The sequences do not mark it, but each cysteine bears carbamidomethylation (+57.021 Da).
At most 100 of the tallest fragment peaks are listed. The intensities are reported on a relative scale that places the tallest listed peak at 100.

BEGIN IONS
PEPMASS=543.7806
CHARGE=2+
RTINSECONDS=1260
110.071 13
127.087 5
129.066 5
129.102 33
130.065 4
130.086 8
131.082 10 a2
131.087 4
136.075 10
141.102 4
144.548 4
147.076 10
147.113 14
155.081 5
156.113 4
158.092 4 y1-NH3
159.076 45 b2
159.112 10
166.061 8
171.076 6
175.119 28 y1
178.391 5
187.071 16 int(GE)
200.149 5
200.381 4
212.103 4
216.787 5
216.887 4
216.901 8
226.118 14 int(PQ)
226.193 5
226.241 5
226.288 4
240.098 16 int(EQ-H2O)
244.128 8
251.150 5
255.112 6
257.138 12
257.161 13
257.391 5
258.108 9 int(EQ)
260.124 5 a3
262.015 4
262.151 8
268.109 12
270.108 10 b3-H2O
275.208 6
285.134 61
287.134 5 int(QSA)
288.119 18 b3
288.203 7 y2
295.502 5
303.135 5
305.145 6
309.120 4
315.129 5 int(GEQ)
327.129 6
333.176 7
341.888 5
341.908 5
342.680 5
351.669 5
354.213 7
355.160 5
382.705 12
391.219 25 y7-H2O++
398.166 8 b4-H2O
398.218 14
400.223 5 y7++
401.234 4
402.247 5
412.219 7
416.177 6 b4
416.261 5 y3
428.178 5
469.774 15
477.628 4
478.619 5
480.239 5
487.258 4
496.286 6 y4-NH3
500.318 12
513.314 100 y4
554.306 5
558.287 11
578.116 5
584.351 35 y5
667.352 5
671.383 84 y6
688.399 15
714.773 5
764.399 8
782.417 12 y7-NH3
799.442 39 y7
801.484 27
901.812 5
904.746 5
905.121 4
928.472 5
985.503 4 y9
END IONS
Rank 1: TGEQSAPQIR
ID confidence: confident
PTMs: none
Formula: C44H75N15O17
Calculated mass: 1085.5465 Da
Bond coverage: 9 of 9
Species: Phaffia rhodozyma
Residues whose order the peaks leave open: none

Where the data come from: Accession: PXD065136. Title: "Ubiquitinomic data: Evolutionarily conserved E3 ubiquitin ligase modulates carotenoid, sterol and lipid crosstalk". The sample analysed here came from Phaffia rhodozyma. Recorded for this sample: strain: CBS 6938; genotype: wild type; material: cells; time: 12 h culture; extract: K-ε-GG ubiquitin remnant peptide enrichment. Protease used: trypsin. Spectra from Q Exactive HF-X, fragmentation method HCD.